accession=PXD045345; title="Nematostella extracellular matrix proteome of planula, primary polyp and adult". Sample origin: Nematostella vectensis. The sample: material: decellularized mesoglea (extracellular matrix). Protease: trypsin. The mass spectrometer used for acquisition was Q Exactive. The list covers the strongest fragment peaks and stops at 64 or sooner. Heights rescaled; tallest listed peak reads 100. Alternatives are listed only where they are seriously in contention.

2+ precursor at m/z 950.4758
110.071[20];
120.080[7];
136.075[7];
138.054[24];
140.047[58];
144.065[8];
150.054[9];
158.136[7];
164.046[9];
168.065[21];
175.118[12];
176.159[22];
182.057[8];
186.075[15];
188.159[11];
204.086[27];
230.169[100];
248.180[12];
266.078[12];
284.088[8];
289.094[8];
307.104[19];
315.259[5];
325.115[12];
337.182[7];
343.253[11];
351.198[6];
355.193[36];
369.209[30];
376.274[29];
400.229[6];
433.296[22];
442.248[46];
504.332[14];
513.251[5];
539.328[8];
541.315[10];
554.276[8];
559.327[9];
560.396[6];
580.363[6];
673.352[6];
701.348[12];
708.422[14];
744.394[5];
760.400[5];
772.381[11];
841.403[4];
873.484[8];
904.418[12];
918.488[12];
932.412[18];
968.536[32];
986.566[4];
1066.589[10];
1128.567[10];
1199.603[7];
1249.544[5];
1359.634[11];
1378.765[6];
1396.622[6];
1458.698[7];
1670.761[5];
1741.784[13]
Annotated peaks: cleaved tag = 230.169, b2 = 442.248, y7 = 968.536, y1 = 376.274, y2 = 433.296, b6 = 932.412, y5 = 708.422, y3 = 504.332, a6 = 904.418, b4 = 701.348, b5 = 772.381, y10 = 1359.634, y8 = 1128.567, b3 = 541.315, Y immonium = 136.075, y9 = 1199.603, y11 = 1458.698, F immonium = 120.080, b10 = 1396.622, a4 = 673.352, b9 = 1249.544
Likeliest peptide: [TMT6plex]-PDVC[Carbamidomethyl]AC[Carbamidomethyl]PYGFAGK[TMT6plex]
Confidence in the match: very strong
Close rivals: none
PTMs: a TMT 6/10/11-plex tag on the N-terminus, carbamidomethylation on C4, carbamidomethylation on C6 and a TMT 6/10/11-plex tag on K13
Theoretical neutral mass: 1898.9425 Da
Matched intensity: 42%
Cleavages seen: 10 of 12
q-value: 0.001
Protein match: EGF-like domain-containing protein (NEMVEDRAFT_v1g24372, A7SBY7)
Cleavage: one end was not made by the enzyme
Residues the ladder does not order: P1-D2, P7-Y8